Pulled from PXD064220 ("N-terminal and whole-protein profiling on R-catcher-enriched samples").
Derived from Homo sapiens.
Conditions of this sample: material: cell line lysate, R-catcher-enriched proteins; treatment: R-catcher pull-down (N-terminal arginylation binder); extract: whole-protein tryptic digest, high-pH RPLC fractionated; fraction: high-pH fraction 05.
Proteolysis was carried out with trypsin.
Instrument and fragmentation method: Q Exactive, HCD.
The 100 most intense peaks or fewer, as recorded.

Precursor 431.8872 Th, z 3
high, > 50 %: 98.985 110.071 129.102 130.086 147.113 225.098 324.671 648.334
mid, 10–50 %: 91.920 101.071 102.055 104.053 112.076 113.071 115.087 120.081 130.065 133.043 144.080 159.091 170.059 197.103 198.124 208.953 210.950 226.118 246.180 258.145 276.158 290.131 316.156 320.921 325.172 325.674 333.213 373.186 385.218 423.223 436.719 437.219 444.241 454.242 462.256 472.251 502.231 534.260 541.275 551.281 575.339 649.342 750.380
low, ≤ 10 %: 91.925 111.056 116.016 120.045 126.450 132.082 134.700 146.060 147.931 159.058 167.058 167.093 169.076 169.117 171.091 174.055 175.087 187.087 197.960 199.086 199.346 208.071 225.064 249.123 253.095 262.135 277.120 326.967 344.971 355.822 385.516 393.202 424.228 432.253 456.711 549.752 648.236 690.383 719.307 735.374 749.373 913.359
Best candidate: RLDSSC(+57.02)LESVK 0.99
Molecular formula: C52H92N16O20S
Bonds covered: 8 of 10
Source protein: Denticleless protein homolog (DTL, Q9NZJ0)
Protein positions: 554-564
Ions assigned: y1+ 147.113 | y1-H2O+ 129.102 | y1-NH3+ 130.086 | immonium E 102.055 | b3+ 385.218 | b4+ 472.251 | y4+ 462.256 | b5-H2O+ 541.275 | y5+ 575.339 | y3+ 333.213 | immonium C(cam) 133.043 | y2+ 246.180 | y4-H2O+ 444.241 | b4-H2O+ 454.242 | y6+ 735.374 | b6+ 719.307